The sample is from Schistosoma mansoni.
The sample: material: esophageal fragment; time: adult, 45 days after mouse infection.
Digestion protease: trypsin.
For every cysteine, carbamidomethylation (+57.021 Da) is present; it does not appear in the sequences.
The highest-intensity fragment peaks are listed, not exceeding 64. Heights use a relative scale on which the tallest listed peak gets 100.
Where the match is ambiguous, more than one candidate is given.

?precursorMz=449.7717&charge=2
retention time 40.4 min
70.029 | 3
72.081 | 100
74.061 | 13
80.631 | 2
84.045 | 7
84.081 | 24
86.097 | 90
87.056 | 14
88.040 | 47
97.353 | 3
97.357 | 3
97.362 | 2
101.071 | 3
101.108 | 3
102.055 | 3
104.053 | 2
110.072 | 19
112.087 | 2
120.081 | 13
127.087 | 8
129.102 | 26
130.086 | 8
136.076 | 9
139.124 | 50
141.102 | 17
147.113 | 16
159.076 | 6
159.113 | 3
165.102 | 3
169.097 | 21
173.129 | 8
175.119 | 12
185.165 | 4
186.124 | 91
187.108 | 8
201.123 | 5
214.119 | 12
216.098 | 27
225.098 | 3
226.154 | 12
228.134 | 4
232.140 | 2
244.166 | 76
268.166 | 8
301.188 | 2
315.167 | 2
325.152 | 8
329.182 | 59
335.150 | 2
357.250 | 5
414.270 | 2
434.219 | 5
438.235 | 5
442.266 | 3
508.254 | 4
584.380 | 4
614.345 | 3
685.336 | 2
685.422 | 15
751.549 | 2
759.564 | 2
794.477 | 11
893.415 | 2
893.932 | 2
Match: NVTNLIPK (confidence 99%)
PTMs: none
Elemental formula: C40H71N11O12
Measured neutral mass: 897.529 Da
Residues the ladder does not order: N1-V2, N4-L5
Identified fragments: {"V immonium": 72.081, "a2": 186.124, "L/I immonium": 86.097, "y2": 244.166, "internal-TNL": 329.182, "internal-TN": 216.098, "y1-H2O": 129.102, "K-NH3 immonium": 84.081, "y1": 147.113, "y6": 685.422, "a1": 87.056, "T immonium": 74.061, "b2": 214.119, "y2-H2O": 226.154, "y1-NH3": 130.086, "internal-VT-CO": 173.129, "y3": 357.250, "internal-VT": 201.123, "internal-NL": 228.134, "y5": 584.380, "internal-TNLI": 442.266, "K immonium": 101.108, "b3": 315.167}